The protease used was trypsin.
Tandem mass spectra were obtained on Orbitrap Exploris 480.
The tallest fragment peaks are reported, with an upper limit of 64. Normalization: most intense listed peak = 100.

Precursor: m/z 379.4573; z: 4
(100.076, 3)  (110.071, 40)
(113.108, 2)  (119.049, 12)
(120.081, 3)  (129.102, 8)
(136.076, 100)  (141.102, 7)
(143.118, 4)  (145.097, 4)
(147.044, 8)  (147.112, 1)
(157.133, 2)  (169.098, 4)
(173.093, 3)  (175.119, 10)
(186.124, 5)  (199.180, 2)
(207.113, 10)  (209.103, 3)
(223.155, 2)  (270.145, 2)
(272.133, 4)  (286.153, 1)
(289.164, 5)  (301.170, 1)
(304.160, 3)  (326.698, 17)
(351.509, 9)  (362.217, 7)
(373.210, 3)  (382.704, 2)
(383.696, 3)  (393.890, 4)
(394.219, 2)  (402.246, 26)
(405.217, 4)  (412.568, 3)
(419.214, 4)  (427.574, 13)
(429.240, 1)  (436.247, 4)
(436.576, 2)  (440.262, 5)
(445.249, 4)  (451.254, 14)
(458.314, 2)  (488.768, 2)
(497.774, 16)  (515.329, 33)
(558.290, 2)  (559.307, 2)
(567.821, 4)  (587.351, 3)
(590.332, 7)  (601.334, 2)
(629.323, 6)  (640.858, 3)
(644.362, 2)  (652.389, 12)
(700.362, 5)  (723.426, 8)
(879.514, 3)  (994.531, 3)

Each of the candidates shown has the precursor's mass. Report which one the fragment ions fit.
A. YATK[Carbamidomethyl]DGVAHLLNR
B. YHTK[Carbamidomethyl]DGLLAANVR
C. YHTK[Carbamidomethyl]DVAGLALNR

Answer A: YATK[Carbamidomethyl]DGVAHLLNR.

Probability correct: 90%
Annotation:
m/z 110.071: immonium H
m/z 136.076: immonium Y
m/z 145.097: int AT-CO
m/z 173.093: int AT
m/z 175.119: y1
m/z 207.113: a2
m/z 209.103: int AH
m/z 272.133: y2-NH3
m/z 289.164: y2
m/z 326.698: y5(2+)
m/z 362.217: y6(2+)
m/z 393.890: y10(3+)
m/z 402.246: y3
m/z 427.574: y11(3+)
m/z 440.262: y8(2+)
m/z 451.254: y12(3+)
m/z 488.768: y9-H2O(2+)
m/z 497.774: y9(2+)
m/z 515.329: y4
m/z 590.332: y10(2+)
m/z 640.858: y11(2+)
m/z 652.389: y5
m/z 723.426: y6
m/z 879.514: y8